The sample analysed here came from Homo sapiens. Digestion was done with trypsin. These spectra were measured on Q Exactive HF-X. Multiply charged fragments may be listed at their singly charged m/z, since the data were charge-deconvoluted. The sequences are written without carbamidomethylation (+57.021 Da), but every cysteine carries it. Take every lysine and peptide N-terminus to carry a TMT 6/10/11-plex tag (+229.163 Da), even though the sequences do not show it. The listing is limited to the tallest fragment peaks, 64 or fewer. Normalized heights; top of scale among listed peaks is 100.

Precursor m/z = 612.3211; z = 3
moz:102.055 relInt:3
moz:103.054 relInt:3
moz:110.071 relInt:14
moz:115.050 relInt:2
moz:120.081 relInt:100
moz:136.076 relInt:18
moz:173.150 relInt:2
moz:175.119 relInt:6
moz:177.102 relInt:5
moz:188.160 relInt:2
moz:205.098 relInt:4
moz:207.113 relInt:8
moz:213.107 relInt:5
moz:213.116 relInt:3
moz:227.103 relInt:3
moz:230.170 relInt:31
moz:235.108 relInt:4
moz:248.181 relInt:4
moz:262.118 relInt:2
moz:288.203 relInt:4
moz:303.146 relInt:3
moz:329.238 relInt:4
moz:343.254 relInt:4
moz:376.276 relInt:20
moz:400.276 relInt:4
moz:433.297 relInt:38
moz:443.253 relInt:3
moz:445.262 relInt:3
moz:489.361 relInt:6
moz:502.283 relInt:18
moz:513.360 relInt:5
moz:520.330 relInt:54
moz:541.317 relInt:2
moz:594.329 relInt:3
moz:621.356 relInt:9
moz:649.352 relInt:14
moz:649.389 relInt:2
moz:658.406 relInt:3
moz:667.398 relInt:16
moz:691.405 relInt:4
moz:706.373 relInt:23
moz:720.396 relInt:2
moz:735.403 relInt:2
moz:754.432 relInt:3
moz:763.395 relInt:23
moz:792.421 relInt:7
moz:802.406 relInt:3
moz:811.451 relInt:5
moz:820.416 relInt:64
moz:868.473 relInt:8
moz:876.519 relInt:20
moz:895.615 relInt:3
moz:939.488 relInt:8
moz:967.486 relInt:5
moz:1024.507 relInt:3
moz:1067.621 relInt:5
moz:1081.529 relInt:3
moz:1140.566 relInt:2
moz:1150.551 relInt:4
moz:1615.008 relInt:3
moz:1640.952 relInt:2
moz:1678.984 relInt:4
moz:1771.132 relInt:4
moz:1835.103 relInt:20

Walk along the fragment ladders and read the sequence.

For precursor m/z 612.3211 and charge 3+: neutral mass 1833.941 Da.

y ladder from the C-terminus, baseline water + proton = 19.018:
y1 376.276: +357.258 = K(+229.16)
y2 433.297: +57.021 = G
y3 520.330: +87.033 = S
y4 667.398: +147.068 = F
y5 754.432: +87.034 = S
y6 811.451: +57.019 = G
y7 868.473: +57.022 = G
Spacing between the final y ion and MH+: 966.48 = an unassigned stretch

The b series is read from the N-terminus and starts from a proton (1.007):
b? 445.262: +444.255 = a gap, perhaps N + T, or Q + S, after taking off the terminal +229.16
b? 502.283: +57.021 = G
b? 649.352: +147.069 = F
b? 706.373: +57.021 = G
b? 763.395: +57.022 = G
b? 820.416: +57.021 = G
b? 967.486: +147.070 = F
b? 1024.507: +57.021 = G
b? 1081.529: +57.022 = G

So far the sequence reads [444.255 Da]GFGGGFGGSFSGK, with masses in place of the unread parts.

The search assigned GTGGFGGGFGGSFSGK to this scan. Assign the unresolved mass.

444.255 Da is (+229.16)-GTG, whose residues add up to 444.254.
The peptide's calculated mass is 1833.942 Da.

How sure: secure, 99%
Matched peaks:
internal GG: 115.050
immonium F: 120.081
internal GF-28: 177.102
internal GF: 205.098
internal SF-28: 207.113
intact tag: 230.170
internal SF: 235.108
internal GGF: 262.118
y1: 376.276
y2: 433.297
b3: 445.262
b4: 502.283
y3: 520.330
a5: 621.356
b5: 649.352
y4-18: 649.389
y4: 667.398
b6: 706.373
a7: 735.403
y5: 754.432
b7: 763.395
a8: 792.421
b8-18: 802.406
y6: 811.451
b8: 820.416
y7: 868.473
a9: 939.488
b9: 967.486
b10: 1024.507
b11: 1081.529
b12-18: 1150.551